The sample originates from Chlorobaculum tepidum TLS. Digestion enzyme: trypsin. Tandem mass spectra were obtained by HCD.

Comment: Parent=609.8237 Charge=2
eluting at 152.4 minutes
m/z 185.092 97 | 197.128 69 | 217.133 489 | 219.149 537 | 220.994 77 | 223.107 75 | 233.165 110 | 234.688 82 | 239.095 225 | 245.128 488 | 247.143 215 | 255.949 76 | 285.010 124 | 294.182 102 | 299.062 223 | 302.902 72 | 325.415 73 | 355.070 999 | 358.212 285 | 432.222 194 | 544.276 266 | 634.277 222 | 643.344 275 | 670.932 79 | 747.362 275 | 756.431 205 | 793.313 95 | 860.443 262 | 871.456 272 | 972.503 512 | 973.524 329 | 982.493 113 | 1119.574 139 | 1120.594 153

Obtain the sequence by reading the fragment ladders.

At charge 2+, a precursor m/z of 609.8237 gives a neutral mass of 1217.633 Da.

The y ions, taken from the C-terminus, build up from water plus a proton (19.018):
y2 294.182: +275.164 = a gap that could be F + K
y4 544.276: +250.094 = a gap that could be C + F, or S + Y
y5 643.344: +99.068 = V
y6 756.431: +113.087 = L/I
y7 871.456: +115.025 = D
y8 972.503: +101.047 = T
y9 1119.574: +147.071 = F
Intact peptide (MH+) less the final y ion: 99.07 = V

The steps fix VFTDLV[250.094][275.164], where a mass stands for residues that they leave open. I and L are not distinguished.

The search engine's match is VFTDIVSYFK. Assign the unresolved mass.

- SY: calculated 250.095, observed 250.094
- FK: calculated 275.163, observed 275.164
Calculated mass 1217.633 Da; observed 1217.633 Da.

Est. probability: 0.99
Assignments:
294.18: y2 +FK
544.28: y4 +SY
643.34: y5 +V
756.43: y6 +I
871.46: y7 +D
972.50: y8 +T
1119.57: y9 +F
247.14: b2 +VF
219.15: a2